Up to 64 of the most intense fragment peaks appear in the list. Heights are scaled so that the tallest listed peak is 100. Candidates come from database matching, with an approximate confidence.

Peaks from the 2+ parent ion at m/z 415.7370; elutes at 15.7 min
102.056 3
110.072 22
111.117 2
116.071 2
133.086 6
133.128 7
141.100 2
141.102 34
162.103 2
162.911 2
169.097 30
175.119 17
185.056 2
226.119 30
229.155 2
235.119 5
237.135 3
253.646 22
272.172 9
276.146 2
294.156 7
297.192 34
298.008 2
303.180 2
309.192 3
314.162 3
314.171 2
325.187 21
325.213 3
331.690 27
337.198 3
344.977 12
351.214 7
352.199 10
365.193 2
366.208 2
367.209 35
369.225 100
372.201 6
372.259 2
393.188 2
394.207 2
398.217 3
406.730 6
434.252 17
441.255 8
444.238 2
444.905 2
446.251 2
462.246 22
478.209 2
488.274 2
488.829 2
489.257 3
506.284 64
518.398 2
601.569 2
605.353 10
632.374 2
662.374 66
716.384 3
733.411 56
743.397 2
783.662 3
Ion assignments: {"175.119": "y1+", "272.172": "y2+", "369.225": "y3+", "506.284": "y4+", "253.646": "y4++", "605.353": "y5+", "303.180": "y5++", "662.374": "y6+", "331.690": "y6++", "733.411": "y7+", "367.209": "y7++", "169.097": "b2+", "226.119": "b3+", "325.187": "b4+", "462.246": "b5+", "351.214": "y3-H2O+", "352.199": "y3-NH3+", "488.274": "y4-H2O+", "489.257": "y4-NH3+", "716.384": "y7-NH3+", "444.238": "b5-H2O+", "141.102": "a2+", "297.192": "a4+", "434.252": "a5+", "406.730": "precursor-H2O++", "235.119": "internal HP", "237.135": "internal VH", "294.156": "internal GVH", "365.193": "internal AGVH", "110.072": "immonium H"}
Candidates:
1) PAGVHPPR	almost certain, 99%
Modified residues: none; Calculated mass: 829.4559 Da; Mass error: +4.3 ppm; Species: Homo sapiens; Precursor neutral mass: 829.459 Da

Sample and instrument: The sample was prepared from Homo sapiens. Sample details: strain: SH-SY5Y; material: cells; genotype: tetracycline-inducible TrkA expression, induced; treatment: NGF with and without cycloheximide, unstimulated control (SILAC mix); method: Q Exactive, triple SILAC labelling; extract: phosphopeptides, SCX fractionation and TiO2 enrichment; silac time points: 0 min, 120 min, 120 min with cycloheximide; fraction: SCX S07_S08. Ion dissociation was performed by HCD.